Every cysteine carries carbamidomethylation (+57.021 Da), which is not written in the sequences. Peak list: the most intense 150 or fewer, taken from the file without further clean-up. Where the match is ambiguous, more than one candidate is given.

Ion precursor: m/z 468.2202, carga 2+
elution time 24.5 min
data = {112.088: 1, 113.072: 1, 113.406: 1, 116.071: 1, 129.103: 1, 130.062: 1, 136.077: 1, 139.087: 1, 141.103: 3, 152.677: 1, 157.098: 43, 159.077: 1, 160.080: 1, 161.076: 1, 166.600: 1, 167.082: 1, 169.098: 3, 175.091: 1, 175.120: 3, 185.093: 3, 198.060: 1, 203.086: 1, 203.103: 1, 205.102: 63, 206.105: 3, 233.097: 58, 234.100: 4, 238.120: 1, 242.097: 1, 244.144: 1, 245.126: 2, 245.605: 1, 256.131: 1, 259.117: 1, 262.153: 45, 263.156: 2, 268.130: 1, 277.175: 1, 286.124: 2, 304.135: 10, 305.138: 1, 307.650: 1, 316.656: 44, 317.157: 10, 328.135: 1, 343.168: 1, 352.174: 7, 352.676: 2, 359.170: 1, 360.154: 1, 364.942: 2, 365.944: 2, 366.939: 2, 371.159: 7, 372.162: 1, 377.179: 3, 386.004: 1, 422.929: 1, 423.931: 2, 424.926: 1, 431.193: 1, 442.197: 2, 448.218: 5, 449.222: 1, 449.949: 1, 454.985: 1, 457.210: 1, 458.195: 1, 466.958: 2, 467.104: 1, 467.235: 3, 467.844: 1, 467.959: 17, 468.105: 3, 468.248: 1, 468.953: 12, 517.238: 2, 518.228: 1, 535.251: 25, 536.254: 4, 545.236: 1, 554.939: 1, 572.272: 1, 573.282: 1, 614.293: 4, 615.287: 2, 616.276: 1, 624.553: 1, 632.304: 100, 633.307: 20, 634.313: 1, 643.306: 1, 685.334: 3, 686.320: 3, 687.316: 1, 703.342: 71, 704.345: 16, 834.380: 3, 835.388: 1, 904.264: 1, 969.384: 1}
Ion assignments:
- 175.120: y1
- 262.153: y2
- 377.179: y3
- 448.218: y4
- 535.251: y5
- 268.130: y5^2
- 632.304: y6
- 316.656: y6^2
- 703.342: y7
- 352.174: y7^2
- 834.380: y8
- 233.097: b2
- 304.135: b3
- 244.144: y2-H2O
- 245.126: y2-NH3
- 359.170: y3-H2O
- 360.154: y3-NH3
- 431.193: y4-NH3
- 517.238: y5-H2O
- 518.228: y5-NH3
- 614.293: y6-H2O
- 307.650: y6-H2O^2
- 685.334: y7-H2O
- 686.320: y7-NH3
- 343.168: y7-H2O^2
- 286.124: b3-H2O
- 205.102: a2
- 141.103: internal AP-CO
- 157.098: internal PS-CO
- 159.077: internal SA
- 167.082: internal PS-H2O
- 169.098: internal AP
- 175.091: internal MA-CO
- 185.093: internal PS
- 203.086: internal MA
- 238.120: internal APS-H2O
- 256.131: internal APS
- 371.159: internal PSAD
- 112.088: R-NH3 immonium
- 206.105: a2 iso1
- 234.100: b2 iso1
- 263.156: y2 iso1
- 305.138: b3 iso1
- 317.157: y6^2 iso1
- 352.676: y7^2 iso1
- 372.162: internal PSAD iso1
- 449.222: y4 iso1
- 536.254: y5 iso1
- 633.307: y6 iso1
- 634.313: y6 iso2
- 704.345: y7 iso1
- 835.388: y8 iso1
Top candidate: TMAPSADSR
Certainty: very strong, 99%
Other possibilities: none
PTMs: none; Molecular formula: C36H62N12O15S; Monoisotopic mass: 934.4178 Da; Share of listed intensity explained: 90%; Cleavages seen: 8 of 8; Protein: Noelin-2 (OLFM2, O95897); Taxon: Homo sapiens; Precursor neutral mass: 934.426 Da

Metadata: organism=Homo sapiens. Fragmentation was done with HCD.